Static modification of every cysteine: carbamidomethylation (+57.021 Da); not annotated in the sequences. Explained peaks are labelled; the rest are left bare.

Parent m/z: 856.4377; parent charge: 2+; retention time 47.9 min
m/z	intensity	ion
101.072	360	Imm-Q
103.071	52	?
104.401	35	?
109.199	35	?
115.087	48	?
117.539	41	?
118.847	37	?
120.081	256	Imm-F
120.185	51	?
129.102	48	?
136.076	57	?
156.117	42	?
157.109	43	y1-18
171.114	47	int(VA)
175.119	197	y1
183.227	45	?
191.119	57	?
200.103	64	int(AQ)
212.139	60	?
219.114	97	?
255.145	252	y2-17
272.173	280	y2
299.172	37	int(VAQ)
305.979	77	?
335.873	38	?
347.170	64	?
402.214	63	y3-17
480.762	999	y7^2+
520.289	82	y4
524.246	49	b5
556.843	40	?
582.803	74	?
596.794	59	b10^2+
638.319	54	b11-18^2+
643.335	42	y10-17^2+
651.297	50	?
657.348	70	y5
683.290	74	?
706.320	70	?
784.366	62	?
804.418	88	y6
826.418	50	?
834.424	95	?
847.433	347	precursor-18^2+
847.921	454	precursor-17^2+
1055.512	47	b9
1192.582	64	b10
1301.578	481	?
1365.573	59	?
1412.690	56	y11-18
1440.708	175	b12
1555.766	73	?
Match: [-17.0265]-QVAQNLDRFHTFPR (prob. 99%)
Modifications: cyclisation to pyroglutamate on the N-terminus | Elemental formula: C77H114N24O21 | Backbone bonds with an ion: 7 of 13 | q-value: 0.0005 | Source protein: Delta-1-pyrroline-5-carboxylate dehydrogenase, mitochondrial (ALDH4A1, P30038) | Protein positions: 297-310 | Protein's organism: Homo sapiens | Observed mass: 1710.861 Da | Order not fixed by the main ion series: Q1-N5, L6-D7, T11-F12

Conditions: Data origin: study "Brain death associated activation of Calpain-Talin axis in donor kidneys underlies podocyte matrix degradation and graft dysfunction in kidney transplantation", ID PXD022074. The analysed material came from Homo sapiens. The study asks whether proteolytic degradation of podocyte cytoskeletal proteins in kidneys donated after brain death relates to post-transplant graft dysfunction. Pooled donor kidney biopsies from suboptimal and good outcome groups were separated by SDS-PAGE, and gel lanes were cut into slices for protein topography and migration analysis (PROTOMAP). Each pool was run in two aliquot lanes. Sample details: run type: fraction series; material: kidney cortex biopsy, pooled; fraction: gel slice 12. The digesting enzyme was trypsin. For these measurements the instrument was Q Exactive HF.